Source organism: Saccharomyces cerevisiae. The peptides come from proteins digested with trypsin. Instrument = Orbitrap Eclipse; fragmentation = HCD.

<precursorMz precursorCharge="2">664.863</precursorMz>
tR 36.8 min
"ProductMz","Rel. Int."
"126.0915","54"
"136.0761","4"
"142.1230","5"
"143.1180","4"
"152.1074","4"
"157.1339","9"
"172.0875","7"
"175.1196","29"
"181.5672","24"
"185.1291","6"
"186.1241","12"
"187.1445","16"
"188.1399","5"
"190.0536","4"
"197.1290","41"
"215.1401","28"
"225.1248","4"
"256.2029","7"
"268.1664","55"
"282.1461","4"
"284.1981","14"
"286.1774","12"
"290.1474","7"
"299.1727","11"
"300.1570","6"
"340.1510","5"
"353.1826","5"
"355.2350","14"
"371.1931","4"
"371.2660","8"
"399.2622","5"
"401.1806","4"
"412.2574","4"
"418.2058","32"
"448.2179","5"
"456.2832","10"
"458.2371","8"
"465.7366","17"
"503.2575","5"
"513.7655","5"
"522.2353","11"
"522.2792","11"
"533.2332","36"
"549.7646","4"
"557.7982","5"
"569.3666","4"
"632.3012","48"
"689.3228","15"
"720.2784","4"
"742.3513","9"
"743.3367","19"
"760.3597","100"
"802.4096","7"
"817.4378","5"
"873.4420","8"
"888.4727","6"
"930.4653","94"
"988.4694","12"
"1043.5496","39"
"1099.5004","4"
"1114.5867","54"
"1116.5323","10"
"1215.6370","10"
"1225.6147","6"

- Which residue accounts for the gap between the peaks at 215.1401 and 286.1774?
  The spacing of 71.0373 matches alanine (A), whose residue mass is 71.0371.

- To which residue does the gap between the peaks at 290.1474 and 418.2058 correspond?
  Measured gap 128.0584 versus residue mass 128.0586: a match to glutamine (Q).

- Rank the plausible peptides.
  #1 LTALK[Acetyl]QVDQDR | almost certain, 99%

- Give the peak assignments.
  Imm-K(ac)-NH3 at 126.0915, Imm-K(ac) at 143.1180, int(AL-CO) at 157.1339, y1 at 175.1196, int(AL) at 185.1291, a2 at 187.1445, b2-H2O at 197.1290, b2 at 215.1401, int(LK[Acetyl]-CO) at 256.2029, b3-H2O at 268.1664, int(LK[Acetyl]) at 284.1981, b3 at 286.1774, y2 at 290.1474, int(K[Acetyl]Q) at 299.1727, int(ALK[Acetyl]) at 355.2350, a4 at 371.2660, b4 at 399.2622, y3-NH3 at 401.1806, int(LK[Acetyl]Q) at 412.2574, y3 at 418.2058, int(TALK[Acetyl]) at 456.2832, y7^2 at 465.7366, y8-NH3^2 at 513.7655, y8^2 at 522.2792, y4 at 533.2332, y9^2 at 557.7982, b5 at 569.3666, y5 at 632.3012, y6-H2O at 742.3513, y6-NH3 at 743.3367, y6 at 760.3597, y7 at 930.4653, y8 at 1043.5496, y9 at 1114.5867, y10 at 1215.6370
Apparently also in the isolation window: NVQDAIADAEQR, charge 2, m/z 665.33; its peaks: y4 at 503.2575, y6 at 689.3228, y7 at 802.4096, y8 at 873.4420, y9 at 988.4694, y10 at 1116.5323